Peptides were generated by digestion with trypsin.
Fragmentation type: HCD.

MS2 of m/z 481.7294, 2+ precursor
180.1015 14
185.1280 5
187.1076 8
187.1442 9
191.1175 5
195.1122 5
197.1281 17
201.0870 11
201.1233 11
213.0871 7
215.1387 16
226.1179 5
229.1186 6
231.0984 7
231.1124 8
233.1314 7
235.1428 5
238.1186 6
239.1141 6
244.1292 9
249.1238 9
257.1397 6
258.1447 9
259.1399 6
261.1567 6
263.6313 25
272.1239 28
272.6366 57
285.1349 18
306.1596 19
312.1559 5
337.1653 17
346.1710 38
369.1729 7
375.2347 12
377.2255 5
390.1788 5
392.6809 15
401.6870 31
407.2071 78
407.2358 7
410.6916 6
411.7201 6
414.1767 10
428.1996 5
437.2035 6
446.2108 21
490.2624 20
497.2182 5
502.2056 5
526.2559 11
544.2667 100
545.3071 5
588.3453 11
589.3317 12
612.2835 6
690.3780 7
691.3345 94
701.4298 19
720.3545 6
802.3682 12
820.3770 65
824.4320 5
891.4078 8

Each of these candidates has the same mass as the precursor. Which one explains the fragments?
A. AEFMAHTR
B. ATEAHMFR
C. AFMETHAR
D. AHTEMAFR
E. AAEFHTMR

Result: E, AAEFHTMR.

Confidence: very high, 99%
Matched peaks:
306.1596  y2
407.2071  y3
544.2667  y4
272.6366  y4(2+)
691.3345  y5
346.1710  y5(2+)
820.3770  y6
410.6916  y6(2+)
891.4078  y7
446.2108  y7(2+)
272.1239  b3
390.1788  y3-17
526.2559  y4-18
263.6313  y4-18(2+)
337.1653  y5-18(2+)
802.3682  y6-18
401.6870  y6-18(2+)
437.2035  y7-18(2+)
244.1292  a3
201.0870  int. AE
239.1141  int. HT
257.1397  int. FH-28
285.1349  int. FH
414.1767  int. EFH